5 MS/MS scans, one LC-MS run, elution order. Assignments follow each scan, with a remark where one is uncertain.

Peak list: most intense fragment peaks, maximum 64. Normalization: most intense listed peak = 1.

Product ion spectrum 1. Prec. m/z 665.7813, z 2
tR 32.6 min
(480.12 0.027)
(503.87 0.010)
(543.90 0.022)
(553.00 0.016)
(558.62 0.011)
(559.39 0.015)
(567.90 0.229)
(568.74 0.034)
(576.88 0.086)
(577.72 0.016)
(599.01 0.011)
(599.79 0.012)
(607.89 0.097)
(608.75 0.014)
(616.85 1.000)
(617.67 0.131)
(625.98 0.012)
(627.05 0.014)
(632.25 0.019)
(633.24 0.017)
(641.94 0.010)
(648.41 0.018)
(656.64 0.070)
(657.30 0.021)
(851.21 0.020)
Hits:
1. HRADS[+79.9663]KES[+79.9663]LK: 60%
What each peak is:
(480.12 0.027) (b4)
(503.87 0.010) (?)
(543.90 0.022) (b9-H3PO4^2)
(553.00 0.016) (?)
(558.62 0.011) (?)
(559.39 0.015) (?)
(567.90 0.229) (?)
(568.74 0.034) (?)
(576.88 0.086) (?)
(577.72 0.016) (?)
(599.01 0.011) (?)
(599.79 0.012) (?)
(607.89 0.097) (?)
(608.75 0.014) (?)
(616.85 1.000) (prec-H3PO4^2)
(617.67 0.131) (?)
(625.98 0.012) (?)
(627.05 0.014) (?)
(632.25 0.019) (?)
(633.24 0.017) (?)
(641.94 0.010) (?)
(648.41 0.018) (?)
(656.64 0.070) (prec-H2O^2)
(657.30 0.021) (?)
(851.21 0.020) (y6)

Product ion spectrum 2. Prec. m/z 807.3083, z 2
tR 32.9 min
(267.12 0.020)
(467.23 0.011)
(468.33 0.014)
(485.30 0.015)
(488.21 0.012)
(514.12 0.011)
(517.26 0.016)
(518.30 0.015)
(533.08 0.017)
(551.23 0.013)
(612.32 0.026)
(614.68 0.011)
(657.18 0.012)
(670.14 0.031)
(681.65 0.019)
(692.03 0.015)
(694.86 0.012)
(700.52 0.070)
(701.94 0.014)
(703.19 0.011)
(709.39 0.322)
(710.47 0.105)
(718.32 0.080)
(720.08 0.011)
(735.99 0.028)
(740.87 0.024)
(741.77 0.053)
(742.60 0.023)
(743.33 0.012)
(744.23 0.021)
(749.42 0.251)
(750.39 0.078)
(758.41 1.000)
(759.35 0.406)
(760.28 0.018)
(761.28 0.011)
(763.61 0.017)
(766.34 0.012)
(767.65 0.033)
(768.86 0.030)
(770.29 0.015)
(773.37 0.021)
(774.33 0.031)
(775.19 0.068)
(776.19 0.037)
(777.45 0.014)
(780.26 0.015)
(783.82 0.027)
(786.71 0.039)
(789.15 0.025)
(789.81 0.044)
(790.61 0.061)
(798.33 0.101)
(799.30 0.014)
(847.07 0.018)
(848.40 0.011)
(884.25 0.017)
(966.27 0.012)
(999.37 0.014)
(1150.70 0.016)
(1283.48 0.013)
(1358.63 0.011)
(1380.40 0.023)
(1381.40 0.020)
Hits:
1. RKSLS[+79.9663]DSES[+79.9663]DDSK: 45%
2. RKSLS[+79.9663]DSESDDS[+79.9663]K: 25%
3. RKS[+79.9663]LSDSES[+79.9663]DDSK: 10%
4. RKS[+79.9663]LSDSESDDS[+79.9663]K: 5%
What each peak is (top candidate):
(267.12 0.020) (b2-H2O)
(467.23 0.011) (?)
(468.33 0.014) (?)
(485.30 0.015) (?)
(488.21 0.012) (?)
(514.12 0.011) (?)
(517.26 0.016) (?)
(518.30 0.015) (?)
(533.08 0.017) (?)
(551.23 0.013) (?)
(612.32 0.026) (?)
(614.68 0.011) (?)
(657.18 0.012) (?)
(670.14 0.031) (?)
(681.65 0.019) (?)
(692.03 0.015) (?)
(694.86 0.012) (?)
(700.52 0.070) (?)
(701.94 0.014) (?)
(703.19 0.011) (?)
(709.39 0.322) (?)
(710.47 0.105) (?)
(718.32 0.080) (?)
(720.08 0.011) (?)
(735.99 0.028) (?)
(740.87 0.024) (?)
(741.77 0.053) (?)
(742.60 0.023) (?)
(743.33 0.012) (?)
(744.23 0.021) (?)
(749.42 0.251) (b6-H2O or y7-H3PO4)
(750.39 0.078) (?)
(758.41 1.000) (prec-H3PO4^2)
(759.35 0.406) (?)
(760.28 0.018) (?)
(761.28 0.011) (?)
(763.61 0.017) (?)
(766.34 0.012) (?)
(767.65 0.033) (?)
(768.86 0.030) (?)
(770.29 0.015) (?)
(773.37 0.021) (?)
(774.33 0.031) (?)
(775.19 0.068) (?)
(776.19 0.037) (?)
(777.45 0.014) (?)
(780.26 0.015) (?)
(783.82 0.027) (?)
(786.71 0.039) (?)
(789.15 0.025) (?)
(789.81 0.044) (?)
(790.61 0.061) (?)
(798.33 0.101) (prec-H2O^2)
(799.30 0.014) (?)
(847.07 0.018) (?)
(848.40 0.011) (?)
(884.25 0.017) (?)
(966.27 0.012) (?)
(999.37 0.014) (?)
(1150.70 0.016) (?)
(1283.48 0.013) (?)
(1358.63 0.011) (?)
(1380.40 0.023) (b11)
(1381.40 0.020) (b11 13C)

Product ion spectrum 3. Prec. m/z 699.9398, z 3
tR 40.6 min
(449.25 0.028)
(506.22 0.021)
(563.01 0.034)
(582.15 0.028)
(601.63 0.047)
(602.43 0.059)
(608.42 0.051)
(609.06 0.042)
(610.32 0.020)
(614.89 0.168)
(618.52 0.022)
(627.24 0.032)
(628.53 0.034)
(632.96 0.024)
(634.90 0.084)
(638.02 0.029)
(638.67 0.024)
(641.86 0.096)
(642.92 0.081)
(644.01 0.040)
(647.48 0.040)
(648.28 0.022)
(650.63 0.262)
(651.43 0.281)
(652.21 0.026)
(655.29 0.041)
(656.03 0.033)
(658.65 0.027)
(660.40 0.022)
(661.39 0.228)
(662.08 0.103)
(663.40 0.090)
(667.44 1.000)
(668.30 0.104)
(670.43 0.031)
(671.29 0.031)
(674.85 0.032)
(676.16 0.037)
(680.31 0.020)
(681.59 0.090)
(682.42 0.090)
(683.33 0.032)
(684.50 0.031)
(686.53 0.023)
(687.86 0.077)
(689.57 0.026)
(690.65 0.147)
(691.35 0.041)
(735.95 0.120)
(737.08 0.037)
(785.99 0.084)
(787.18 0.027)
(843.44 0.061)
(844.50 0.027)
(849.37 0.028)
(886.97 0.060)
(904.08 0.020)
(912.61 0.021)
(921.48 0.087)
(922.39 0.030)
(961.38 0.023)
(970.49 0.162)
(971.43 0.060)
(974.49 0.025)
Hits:
1. SAS[+79.9663]SDTSEELNSQDS[+79.9663]PKR: 55%
2. SAS[+79.9663]SDTSEELNS[+79.9663]QDSPKR: 15%
3. SASS[+79.9663]DTSEELNSQDS[+79.9663]PKR: 15%
4. S[+79.9663]ASSDTSEELNSQDS[+79.9663]PKR: 5%
What each peak is (top candidate):
(449.25 0.028) (?)
(506.22 0.021) (?)
(563.01 0.034) (?)
(582.15 0.028) (?)
(601.63 0.047) (?)
(602.43 0.059) (?)
(608.42 0.051) (?)
(609.06 0.042) (?)
(610.32 0.020) (?)
(614.89 0.168) (?)
(618.52 0.022) (?)
(627.24 0.032) (?)
(628.53 0.034) (?)
(632.96 0.024) (?)
(634.90 0.084) (?)
(638.02 0.029) (?)
(638.67 0.024) (?)
(641.86 0.096) (?)
(642.92 0.081) (?)
(644.01 0.040) (?)
(647.48 0.040) (?)
(648.28 0.022) (?)
(650.63 0.262) (?)
(651.43 0.281) (?)
(652.21 0.026) (?)
(655.29 0.041) (?)
(656.03 0.033) (?)
(658.65 0.027) (?)
(660.40 0.022) (?)
(661.39 0.228) (?)
(662.08 0.103) (?)
(663.40 0.090) (?)
(667.44 1.000) (prec-H3PO4^3)
(668.30 0.104) (?)
(670.43 0.031) (?)
(671.29 0.031) (?)
(674.85 0.032) (?)
(676.16 0.037) (?)
(680.31 0.020) (?)
(681.59 0.090) (?)
(682.42 0.090) (?)
(683.33 0.032) (?)
(684.50 0.031) (?)
(686.53 0.023) (?)
(687.86 0.077) (?)
(689.57 0.026) (?)
(690.65 0.147) (?)
(691.35 0.041) (?)
(735.95 0.120) (?)
(737.08 0.037) (?)
(785.99 0.084) (y13^2)
(787.18 0.027) (?)
(843.44 0.061) (?)
(844.50 0.027) (?)
(849.37 0.028) (?)
(886.97 0.060) (?)
(904.08 0.020) (?)
(912.61 0.021) (?)
(921.48 0.087) (y16-H3PO4^2)
(922.39 0.030) (?)
(961.38 0.023) (?)
(970.49 0.162) (y16^2)
(971.43 0.060) (?)
(974.49 0.025) (?)

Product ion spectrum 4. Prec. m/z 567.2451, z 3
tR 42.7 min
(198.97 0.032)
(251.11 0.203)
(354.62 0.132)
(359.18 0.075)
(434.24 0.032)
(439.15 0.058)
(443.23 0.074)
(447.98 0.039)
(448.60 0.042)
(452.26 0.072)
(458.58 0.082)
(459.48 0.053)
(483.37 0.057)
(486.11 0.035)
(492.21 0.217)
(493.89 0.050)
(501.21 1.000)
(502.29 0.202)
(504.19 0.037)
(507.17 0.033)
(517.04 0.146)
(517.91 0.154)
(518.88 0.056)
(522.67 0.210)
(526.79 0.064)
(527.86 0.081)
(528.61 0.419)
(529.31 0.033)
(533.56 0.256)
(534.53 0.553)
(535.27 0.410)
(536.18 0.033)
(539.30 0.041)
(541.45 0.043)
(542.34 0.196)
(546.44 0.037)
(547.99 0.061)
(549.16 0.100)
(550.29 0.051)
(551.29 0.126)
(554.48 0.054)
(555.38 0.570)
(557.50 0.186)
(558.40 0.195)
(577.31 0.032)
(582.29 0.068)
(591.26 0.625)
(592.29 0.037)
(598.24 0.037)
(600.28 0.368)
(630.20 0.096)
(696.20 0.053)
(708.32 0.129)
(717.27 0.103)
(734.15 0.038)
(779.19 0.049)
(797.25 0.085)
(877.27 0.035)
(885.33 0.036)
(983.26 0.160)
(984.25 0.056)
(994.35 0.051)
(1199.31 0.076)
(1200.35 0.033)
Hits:
1. VDNSSLTGES[+79.9663]EPQTR: 35%
2. VDNS[+79.9663]SLTGESEPQTR: 25%
3. VDNSS[+79.9663]LTGESEPQTR: 15%
4. VDNSSLT[+79.9663]GESEPQTR: 15%
What each peak is (top candidate):
(198.97 0.032) (?)
(251.11 0.203) (y4^2)
(354.62 0.132) (?)
(359.18 0.075) (b7^2)
(434.24 0.032) (?)
(439.15 0.058) (?)
(443.23 0.074) (?)
(447.98 0.039) (?)
(448.60 0.042) (?)
(452.26 0.072) (b9^2)
(458.58 0.082) (?)
(459.48 0.053) (?)
(483.37 0.057) (?)
(486.11 0.035) (b5-NH3)
(492.21 0.217) (y8^2)
(493.89 0.050) (y9-H3PO4^2)
(501.21 1.000) (y4)
(502.29 0.202) (y4 13C)
(504.19 0.037) (?)
(507.17 0.033) (?)
(517.04 0.146) (?)
(517.91 0.154) (?)
(518.88 0.056) (?)
(522.67 0.210) (?)
(526.79 0.064) (b10-H2O^2)
(527.86 0.081) (?)
(528.61 0.419) (?)
(529.31 0.033) (?)
(533.56 0.256) (y9-H2O^2)
(534.53 0.553) (prec-H3PO4^3)
(535.27 0.410) (?)
(536.18 0.033) (?)
(539.30 0.041) (?)
(541.45 0.043) (?)
(542.34 0.196) (?)
(546.44 0.037) (?)
(547.99 0.061) (?)
(549.16 0.100) (?)
(550.29 0.051) (?)
(551.29 0.126) (b11-H3PO4^2)
(554.48 0.054) (?)
(555.38 0.570) (?)
(557.50 0.186) (?)
(558.40 0.195) (?)
(577.31 0.032) (?)
(582.29 0.068) (?)
(591.26 0.625) (b11-H2O^2)
(592.29 0.037) (?)
(598.24 0.037) (b6-H2O)
(600.28 0.368) (b11^2)
(630.20 0.096) (y5)
(696.20 0.053) (?)
(708.32 0.129) (?)
(717.27 0.103) (b7)
(734.15 0.038) (?)
(779.19 0.049) (y6-H2O)
(797.25 0.085) (y6)
(877.27 0.035) (?)
(885.33 0.036) (?)
(983.26 0.160) (y8)
(984.25 0.056) (y8 13C)
(994.35 0.051) (?)
(1199.31 0.076) (b11)
(1200.35 0.033) (b11 13C)

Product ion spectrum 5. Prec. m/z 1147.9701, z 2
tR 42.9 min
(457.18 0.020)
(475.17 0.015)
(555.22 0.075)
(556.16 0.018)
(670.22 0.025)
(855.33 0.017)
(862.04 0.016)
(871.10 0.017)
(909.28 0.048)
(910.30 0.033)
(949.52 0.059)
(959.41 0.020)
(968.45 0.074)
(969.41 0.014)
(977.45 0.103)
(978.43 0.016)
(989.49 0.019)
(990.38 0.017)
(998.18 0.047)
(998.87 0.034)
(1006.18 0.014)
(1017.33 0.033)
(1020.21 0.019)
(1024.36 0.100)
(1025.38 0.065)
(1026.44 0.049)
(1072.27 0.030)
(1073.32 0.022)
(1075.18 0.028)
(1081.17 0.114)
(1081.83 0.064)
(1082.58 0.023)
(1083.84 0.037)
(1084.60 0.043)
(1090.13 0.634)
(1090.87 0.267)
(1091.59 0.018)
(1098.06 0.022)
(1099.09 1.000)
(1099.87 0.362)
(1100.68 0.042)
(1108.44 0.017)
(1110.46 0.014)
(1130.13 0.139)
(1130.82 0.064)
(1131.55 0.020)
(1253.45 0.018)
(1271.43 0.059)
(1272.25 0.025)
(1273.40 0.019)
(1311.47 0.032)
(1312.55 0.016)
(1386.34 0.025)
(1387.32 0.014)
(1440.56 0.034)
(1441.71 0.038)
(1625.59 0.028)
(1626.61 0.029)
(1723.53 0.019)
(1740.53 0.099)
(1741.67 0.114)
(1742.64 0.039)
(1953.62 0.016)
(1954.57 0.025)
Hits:
1. GKPGVDGY[+79.9663]NGSRGDPGY[+79.9663]PGER: 45%
2. WLHSGRGDDASEEGQNGS[+79.9663]SPK as its M+1 isotope: 10%
3. GKPGVDGYNGS[+79.9663]RGDPGY[+79.9663]PGER: 10%
What each peak is (top candidate):
(457.18 0.020) (?)
(475.17 0.015) (?)
(555.22 0.075) (?)
(556.16 0.018) (?)
(670.22 0.025) (?)
(855.33 0.017) (?)
(862.04 0.016) (?)
(871.10 0.017) (?)
(909.28 0.048) (?)
(910.30 0.033) (?)
(949.52 0.059) (?)
(959.41 0.020) (?)
(968.45 0.074) (b9)
(969.41 0.014) (b9 13C)
(977.45 0.103) (?)
(978.43 0.016) (?)
(989.49 0.019) (?)
(990.38 0.017) (?)
(998.18 0.047) (?)
(998.87 0.034) (?)
(1006.18 0.014) (?)
(1017.33 0.033) (?)
(1020.21 0.019) (?)
(1024.36 0.100) (?)
(1025.38 0.065) (?)
(1026.44 0.049) (?)
(1072.27 0.030) (?)
(1073.32 0.022) (?)
(1075.18 0.028) (?)
(1081.17 0.114) (?)
(1081.83 0.064) (?)
(1082.58 0.023) (?)
(1083.84 0.037) (?)
(1084.60 0.043) (a11)
(1090.13 0.634) (?)
(1090.87 0.267) (?)
(1091.59 0.018) (?)
(1098.06 0.022) (?)
(1099.09 1.000) (?)
(1099.87 0.362) (?)
(1100.68 0.042) (?)
(1108.44 0.017) (?)
(1110.46 0.014) (?)
(1130.13 0.139) (?)
(1130.82 0.064) (?)
(1131.55 0.020) (?)
(1253.45 0.018) (?)
(1271.43 0.059) (?)
(1272.25 0.025) (?)
(1273.40 0.019) (?)
(1311.47 0.032) (?)
(1312.55 0.016) (?)
(1386.34 0.025) (?)
(1387.32 0.014) (?)
(1440.56 0.034) (b14)
(1441.71 0.038) (y13)
(1625.59 0.028) (?)
(1626.61 0.029) (?)
(1723.53 0.019) (?)
(1740.53 0.099) (?)
(1741.67 0.114) (?)
(1742.64 0.039) (?)
(1953.62 0.016) (?)
(1954.57 0.025) (?)

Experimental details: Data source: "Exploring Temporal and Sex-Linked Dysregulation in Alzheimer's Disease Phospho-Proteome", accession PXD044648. This one is from Mus musculus. Sample conditions: material: hippocampus; time: 9 months of age; extract: TiO2-enriched phosphopeptides. The proteins had been digested by trypsin. Fragment spectra were generated by CID and measured on LTQ Orbitrap Elite. MS2 resolution: low (0.5 m/z tolerance).